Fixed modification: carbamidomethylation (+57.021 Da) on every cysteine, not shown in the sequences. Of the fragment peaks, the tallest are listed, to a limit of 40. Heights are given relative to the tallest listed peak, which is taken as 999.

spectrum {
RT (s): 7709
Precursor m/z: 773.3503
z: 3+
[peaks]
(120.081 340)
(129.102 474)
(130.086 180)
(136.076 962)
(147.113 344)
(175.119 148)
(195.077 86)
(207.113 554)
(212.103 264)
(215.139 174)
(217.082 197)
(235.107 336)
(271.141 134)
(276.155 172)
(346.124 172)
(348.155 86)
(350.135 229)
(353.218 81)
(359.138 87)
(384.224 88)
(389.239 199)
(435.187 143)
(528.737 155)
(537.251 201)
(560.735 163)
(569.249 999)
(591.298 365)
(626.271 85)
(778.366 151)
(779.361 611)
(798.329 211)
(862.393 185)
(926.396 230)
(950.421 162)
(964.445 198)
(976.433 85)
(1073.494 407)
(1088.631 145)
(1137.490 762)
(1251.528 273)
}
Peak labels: 147.113 [y1]; 276.155 [y2]; 389.239 [y3]; 591.298 [y5]; 779.361 [y7]; 926.396 [y8]; 1137.490 [y10]; 569.249 [y10(2+)]; 1251.528 [y11]; 626.271 [y11(2+)]; 235.107 [b2]; 350.135 [b3]; 798.329 [b7]; 129.102 [y1-H2O]; 130.086 [y1-NH3]; 862.393 [y8-CH4SO]; 1073.494 [y10-CH4SO]; 537.251 [y10-CH4SO(2+)]; 560.735 [y10-NH3(2+)]; 976.433 [y18-NH3(2+)]; 950.421 [b9-H2O]; 207.113 [a2]; 212.103 [internal NP]; 217.082 [internal DT]; 271.141 [internal GVN]; 348.155 [internal FT[Formyl]A]; 359.138 [internal PNM[Oxidation]]; 384.224 [internal LGVN]; 435.187 [internal ADTF]; 120.081 [Imm-F]; 136.076 [Imm-Y]
Candidate sequences: {"YADTFT[Formyl]ALGVNPNM[Oxidation]GMSDLEK": "45%", "YADT[Formyl]FTALGVNPNM[Oxidation]GMSDLEK": "45%"}
The peaks do not settle the modification site.
Observed mass: 2317.029 Da

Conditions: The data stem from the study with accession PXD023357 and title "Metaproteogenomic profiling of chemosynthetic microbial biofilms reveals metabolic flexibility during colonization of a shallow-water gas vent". Sample conditions: organism: microbial mat metagenome (Epsilon- and Gammaproteobacteria); material: filamentous microbial biofilm; setting: shallow-water marine gas vent, about 3 m depth; extract: total protein, Laemmli buffer and urea, in-gel trypsin digest; method: label-free nanoLC-MS/MS, C18, Q Exactive HF, data-dependent acquisition. Cleavage enzyme: trypsin.